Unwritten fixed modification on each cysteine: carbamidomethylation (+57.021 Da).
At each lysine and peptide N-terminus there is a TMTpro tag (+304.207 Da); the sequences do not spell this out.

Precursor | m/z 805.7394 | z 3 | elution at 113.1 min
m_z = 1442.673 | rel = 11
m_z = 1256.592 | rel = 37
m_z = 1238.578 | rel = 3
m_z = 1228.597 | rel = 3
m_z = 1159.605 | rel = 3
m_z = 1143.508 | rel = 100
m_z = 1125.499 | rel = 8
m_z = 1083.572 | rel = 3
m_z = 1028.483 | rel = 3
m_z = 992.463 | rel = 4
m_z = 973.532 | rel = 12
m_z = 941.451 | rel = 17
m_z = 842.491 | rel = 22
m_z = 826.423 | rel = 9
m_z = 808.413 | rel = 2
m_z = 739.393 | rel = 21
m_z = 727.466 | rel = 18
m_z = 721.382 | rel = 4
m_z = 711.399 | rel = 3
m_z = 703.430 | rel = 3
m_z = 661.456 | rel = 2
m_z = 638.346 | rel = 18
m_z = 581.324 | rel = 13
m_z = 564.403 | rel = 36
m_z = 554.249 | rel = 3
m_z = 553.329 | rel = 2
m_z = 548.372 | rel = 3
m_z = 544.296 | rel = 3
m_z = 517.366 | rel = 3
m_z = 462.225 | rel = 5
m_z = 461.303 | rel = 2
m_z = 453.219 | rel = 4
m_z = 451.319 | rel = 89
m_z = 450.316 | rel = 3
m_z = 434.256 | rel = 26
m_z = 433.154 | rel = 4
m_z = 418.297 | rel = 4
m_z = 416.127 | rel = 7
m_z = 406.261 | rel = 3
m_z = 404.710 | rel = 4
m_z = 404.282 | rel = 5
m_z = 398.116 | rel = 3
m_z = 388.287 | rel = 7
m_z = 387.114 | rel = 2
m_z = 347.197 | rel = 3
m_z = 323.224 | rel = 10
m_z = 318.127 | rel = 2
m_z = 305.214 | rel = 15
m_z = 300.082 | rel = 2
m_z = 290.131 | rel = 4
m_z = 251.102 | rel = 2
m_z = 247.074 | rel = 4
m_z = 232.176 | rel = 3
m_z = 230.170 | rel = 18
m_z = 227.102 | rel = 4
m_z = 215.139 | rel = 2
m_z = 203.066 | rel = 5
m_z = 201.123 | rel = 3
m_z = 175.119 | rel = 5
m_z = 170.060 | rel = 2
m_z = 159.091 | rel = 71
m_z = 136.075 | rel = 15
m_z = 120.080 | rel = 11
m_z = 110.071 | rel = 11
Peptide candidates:
1. EFGTSDSDLWMDYIK (confident, 99%)
Theoretical neutral mass: 2414.1961 Da | Mass error: +0.1 ppm | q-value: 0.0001 | Source protein: U3 small nucleolar RNA-associated protein 6 homolog (Utp6, Q8VCY6) | Location: 540-554 | Protein's organism: Mus musculus
Labelled peaks: 451.32 y1+ +K; 564.40 y2+ +I; 727.47 y3+ +Y; 842.49 y4+ +D; 973.53 y5+ +M; 1159.61 y6+ +W; 434.26 b1+ +E; 581.32 b2+ +F; 638.35 b3+ +G; 739.39 b4+ +T; 826.42 b5+ +S; 941.45 b6+ +D; 1028.48 b7+ +S; 1143.51 b8+ +D; 1256.59 b9+ +L; 1442.67 b10+ +W; 721.38 b4-H2O+; 808.41 b5-H2O+; 1125.50 b8-H2O+; 1238.58 b9-H2O+; 406.26 a1+; 553.33 a2+; 711.40 a4+; 1228.60 a9+; 203.07 internal SD; 247.07 internal MD; 290.13 internal WM-CO; 318.13 internal WM; 433.15 internal WMD; 120.08 F immonium; 136.08 Y immonium; 159.09 W immonium; 305.21 whole tag

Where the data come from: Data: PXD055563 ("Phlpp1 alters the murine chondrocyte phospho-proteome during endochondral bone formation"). The material is from Mus musculus. Conditions of this sample: material: chondrocytes; extract: total protein (unenriched); fraction: 12. Cleaved with trypsin. MS used: Orbitrap Fusion Lumos.